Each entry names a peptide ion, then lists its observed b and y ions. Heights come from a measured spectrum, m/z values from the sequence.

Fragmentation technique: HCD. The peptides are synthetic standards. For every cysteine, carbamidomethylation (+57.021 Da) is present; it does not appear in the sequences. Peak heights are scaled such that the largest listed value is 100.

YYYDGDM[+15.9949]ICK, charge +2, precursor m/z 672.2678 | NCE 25
```
* 147.113: 5 "y1"
* 307.143: 10 "y2"
* 327.134: 61 "b2"
* 420.228: 3 "y3"
* 490.197: 4 "b3"
* 509.204: 11 "y8^2+"
* 567.263: 5 "y4"
* 590.736: 7 "y9^2+"
* 605.224: 4 "b4"
* 682.290: 3 "y5"
* 739.311: 22 "y6"
* 854.338: 37 "y7"
* 1017.402: 100 "y8"
* 1180.465: 10 "y9"
```

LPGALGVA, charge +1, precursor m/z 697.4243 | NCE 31
```
* 211.144: 9 "b2"
* 268.166: 10 "b3"
* 339.203: 100 "b4"
* 452.287: 37 "b5"
* 509.308: 29 "b6"
* 584.340: 36 "y7"
* 608.377: 35 "b7"
```

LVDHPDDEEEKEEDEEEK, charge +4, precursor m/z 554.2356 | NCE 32
```
* 147.113: 15 "y1"
* 213.160: 10 "b2"
* 276.155: 21 "y2"
* 405.198: 6 "y3"
* 465.246: 6 "b4"
* 518.227: 8 "y8^2+"
* 534.241: 15 "y4"
* 582.749: 9 "y9^2+"
* 583.899: 18 "y14^3+"
* 629.585: 30 "y15^3+"
* 647.270: 4 "y10^2+"
* 649.268: 9 "y5"
* 667.927: 51 "y16^3+"
* 700.950: 71 "y17^3+"
* 711.791: 8 "y11^2+"
* 769.305: 11 "y12^2+"
* 778.310: 13 "y6"
* 792.352: 3 "b7"
* 826.818: 9 "y13^2+"
* 840.847: 2 "b14^2+"
* 875.345: 100 "y14^2+"
* 905.369: 2 "b15^2+"
* 907.353: 23 "y7"
* 921.395: 4 "b8"
* 943.874: 3 "y15^2+"
* 1035.448: 7 "y8"
* 1050.438: 2 "b9"
* 1164.490: 2 "y9"
* 1179.480: 2 "b10"
```

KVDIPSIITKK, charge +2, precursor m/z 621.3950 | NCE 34
```
* 147.113: 42 "y1"
* 228.171: 7 "b2"
* 275.208: 15 "y2"
* 343.198: 20 "b3"
* 376.255: 27 "y3"
* 456.282: 15 "b4"
* 489.340: 15 "y4"
* 753.451: 15 "b7"
* 786.508: 100 "y7"
* 866.535: 7 "b8"
* 899.592: 22 "y8"
* 967.582: 7 "b9"
* 1014.619: 60 "y9"
* 1095.677: 5 "b10"
* 1113.688: 38 "y10"
```

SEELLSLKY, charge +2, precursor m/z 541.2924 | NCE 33
```
* 182.081: 17 "y1"
* 217.082: 100 "b2"
* 310.176: 55 "y2"
* 312.192: 2 "y5^2+"
* 346.124: 64 "b3"
* 423.260: 14 "y3"
* 459.209: 17 "b4"
* 510.292: 42 "y4"
* 572.293: 4 "b5"
* 623.376: 35 "y5"
* 659.325: 2 "b6"
* 736.460: 24 "y6"
* 865.503: 46 "y7"
* 994.546: 2 "y8"
```

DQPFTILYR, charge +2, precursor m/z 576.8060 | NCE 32
```
* 175.119: 6 "y1"
* 244.093: 27 "b2"
* 338.182: 5 "y2"
* 451.266: 12 "y3"
* 455.263: 24 "y7^2+"
* 564.350: 12 "y4"
* 665.398: 40 "y5"
* 812.466: 23 "y6"
* 909.519: 100 "y7"
```

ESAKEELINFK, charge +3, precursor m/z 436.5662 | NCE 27
```
* 147.113: 13 "y1"
* 261.158: 11 "y4^2+"
* 294.181: 33 "y2"
* 317.700: 6 "y5^2+"
* 408.224: 93 "y3"
* 416.214: 1 "b4"
* 510.790: 14 "y8^2+"
* 521.308: 100 "y4"
* 545.257: 2 "b5"
* 546.308: 13 "y9^2+"
* 589.824: 13 "y10^2+"
* 634.392: 23 "y5"
* 674.299: 2 "b6"
* 763.435: 4 "y6"
* 787.383: 1 "b7"
* 892.477: 6 "y7"
```

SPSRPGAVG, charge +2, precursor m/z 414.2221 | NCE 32
```
* 175.108: 15 "y2"
* 185.092: 8 "b2"
* 291.653: 2 "b6^2+"
* 327.172: 14 "b7^2+"
* 370.706: 14 "y8^2+"
* 376.706: 3 "b8^2+"
* 400.219: 7 "y5"
* 428.225: 11 "b4"
* 556.320: 5 "y6"
* 582.299: 9 "b6"
* 643.352: 59 "y7"
* 653.337: 100 "b7"
* 740.405: 14 "y8"
* 752.405: 2 "b8"
```

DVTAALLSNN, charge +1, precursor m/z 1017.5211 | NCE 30
```
* 215.103: 6 "b2"
* 247.104: 11 "y2"
* 316.150: 9 "b3"
* 334.136: 10 "y3"
* 387.187: 26 "b4"
* 447.220: 8 "y4"
* 458.225: 100 "b5"
* 571.309: 52 "b6"
* 684.393: 10 "b7"
* 771.425: 3 "b8"
```